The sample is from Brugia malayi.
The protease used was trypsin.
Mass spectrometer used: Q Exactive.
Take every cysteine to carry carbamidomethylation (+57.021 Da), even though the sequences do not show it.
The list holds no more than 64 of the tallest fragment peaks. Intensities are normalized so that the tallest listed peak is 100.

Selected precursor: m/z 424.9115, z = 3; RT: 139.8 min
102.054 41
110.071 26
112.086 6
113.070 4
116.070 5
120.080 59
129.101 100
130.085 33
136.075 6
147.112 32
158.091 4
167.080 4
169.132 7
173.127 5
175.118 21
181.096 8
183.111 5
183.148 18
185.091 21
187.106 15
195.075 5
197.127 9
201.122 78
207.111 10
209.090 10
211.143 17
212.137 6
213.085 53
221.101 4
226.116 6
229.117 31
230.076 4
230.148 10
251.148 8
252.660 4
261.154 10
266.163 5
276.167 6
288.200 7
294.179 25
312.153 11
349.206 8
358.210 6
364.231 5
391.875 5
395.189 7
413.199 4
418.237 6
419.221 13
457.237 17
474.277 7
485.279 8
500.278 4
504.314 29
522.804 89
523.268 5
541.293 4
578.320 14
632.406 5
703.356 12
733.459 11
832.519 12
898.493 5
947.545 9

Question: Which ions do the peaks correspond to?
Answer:
immonium E: 102.054
immonium F: 120.080
y(1)-H2O: 129.101
y(1)-NH3: 130.085
y(1): 147.112
PI-CO internal: 183.148
PD-CO internal: 185.091
a(2): 201.122
PI internal: 211.143
TK-H2O internal: 212.137
PD internal: 213.085
b(2): 229.117
TK internal: 230.148
y(4)++: 252.660
y(2)-H2O: 276.167
y(2): 294.179
PDV internal: 312.153
PIF internal: 358.210
PDVT internal: 413.199
y(8)++: 474.277
y(4): 504.314
y(9)++: 522.804
PDVTK internal: 541.293
y(10)-H2O++: 578.320
y(5): 632.406
y(6): 733.459
y(7): 832.519
y(8): 947.545

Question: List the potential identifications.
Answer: VEPDVTKPIFK - 99%

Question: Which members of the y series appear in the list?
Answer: y1, y2, y4, y5, y6, y7, y8 and y9.

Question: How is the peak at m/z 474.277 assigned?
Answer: You are looking at y(8)++ at m/z 474.277, which corresponds to the last 8 residues (DVTKPIFK), charge 2+.